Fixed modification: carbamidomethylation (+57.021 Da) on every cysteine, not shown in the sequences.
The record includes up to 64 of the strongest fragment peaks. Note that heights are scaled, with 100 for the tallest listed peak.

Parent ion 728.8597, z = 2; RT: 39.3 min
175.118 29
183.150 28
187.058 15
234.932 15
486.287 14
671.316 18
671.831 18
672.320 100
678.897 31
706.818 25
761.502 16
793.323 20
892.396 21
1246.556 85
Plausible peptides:
1) LPPEKVEEACER, probability 90%
PTMs: only the fixed ones
Formula: C61H101N17O22S
Calculated mass: 1455.7028 Da
Matched intensity: 65%
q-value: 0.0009
Protein match: Malonyl CoA-acyl carrier protein transacylase (fabD, O67041)
Fragment ions:
  175.118 y1
  183.150 a2
  672.320 y11++
  793.323 y6
  892.396 y7
  1246.556 y10

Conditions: This one is from Aquifex aeolicus. Conditions of this sample: strain: VF5; material: cells; medium: SME mineral medium with H2/CO2 and thiosulfate; time: late exponential phase; extract: soluble fraction. Digestion of the proteins employed trypsin. Precursors were fragmented using HCD; instrument: Q Exactive.